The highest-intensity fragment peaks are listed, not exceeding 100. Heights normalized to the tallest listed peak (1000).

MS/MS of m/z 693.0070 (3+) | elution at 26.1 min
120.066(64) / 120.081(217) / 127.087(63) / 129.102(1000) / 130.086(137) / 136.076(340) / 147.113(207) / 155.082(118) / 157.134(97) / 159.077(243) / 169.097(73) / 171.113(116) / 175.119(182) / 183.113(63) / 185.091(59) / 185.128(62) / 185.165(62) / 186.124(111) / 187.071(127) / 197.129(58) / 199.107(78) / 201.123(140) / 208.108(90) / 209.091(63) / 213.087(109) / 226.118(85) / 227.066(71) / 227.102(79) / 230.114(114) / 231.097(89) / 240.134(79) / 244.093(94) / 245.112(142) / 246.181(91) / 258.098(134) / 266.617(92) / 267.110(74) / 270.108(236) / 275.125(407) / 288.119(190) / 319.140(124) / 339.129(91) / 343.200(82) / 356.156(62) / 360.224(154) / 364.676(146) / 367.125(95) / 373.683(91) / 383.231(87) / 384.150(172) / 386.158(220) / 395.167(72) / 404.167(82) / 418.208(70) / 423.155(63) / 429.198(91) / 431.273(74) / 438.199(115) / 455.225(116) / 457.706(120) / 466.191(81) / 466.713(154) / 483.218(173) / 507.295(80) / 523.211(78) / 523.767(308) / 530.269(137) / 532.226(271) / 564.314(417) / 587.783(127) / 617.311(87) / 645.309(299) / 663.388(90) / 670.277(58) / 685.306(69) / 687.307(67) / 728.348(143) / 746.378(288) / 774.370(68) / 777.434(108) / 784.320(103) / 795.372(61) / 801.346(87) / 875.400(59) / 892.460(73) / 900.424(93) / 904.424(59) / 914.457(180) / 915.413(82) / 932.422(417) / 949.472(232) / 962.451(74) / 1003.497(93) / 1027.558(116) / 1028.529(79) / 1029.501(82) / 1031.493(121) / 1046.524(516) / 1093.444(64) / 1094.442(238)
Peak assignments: 147.113 y1+; 246.181 y2+; 360.224 y3+; 507.295 y4+; 564.314 y5+; 663.388 y6+; 892.460 y8+; 949.472 y9+; 1046.524 y10+; 523.767 y10++; 275.125 b2+; 404.167 b3+; 532.226 b4+; 266.617 b4++; 645.309 b5+; 373.683 b6++; 875.400 b7+; 438.199 b7++; 932.422 b8+; 466.713 b8++; 1031.493 b9+; 129.102 y1-H2O+; 130.086 y1-NH3+; 343.200 y3-NH3+; 1029.501 y10-NH3+; 386.158 b3-H2O+; 728.348 b6-H2O+; 364.676 b6-H2O++; 429.198 b7-H2O++; 457.706 b8-H2O++; 617.311 a5+; 904.424 a8+; 1003.497 a9+; 127.087 internal PG-CO; 155.082 internal PG; 159.077 internal EG-CO; 187.071 internal EG; 197.129 internal VP; 213.087 internal TE-H2O; 231.097 internal TE; 267.110 internal HE; 270.108 internal PGD; 288.119 internal TEG; 319.140 internal GFN; 384.150 internal PGDN; 395.167 internal HEQ; 418.208 internal NVGF; 483.218 internal PGDNV; 120.081 immonium F
Proposed sequence: HHEQLTEGVPGDNVGFNVK, secure
Mods: none; Elemental formula: C90H137N27O30; Matched intensity: 62%; Cleavages seen: 16 of 18; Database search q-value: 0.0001; Neutral mass: 2075.999 Da; Termini: one end was not made by the enzyme; Order taken from the database: D12-N13

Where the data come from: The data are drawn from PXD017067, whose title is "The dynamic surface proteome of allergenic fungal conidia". Sample conditions: organism: Alternaria alternata; material: resting conidia. The digest was prepared with trypsin. Spectrometer: Q Exactive.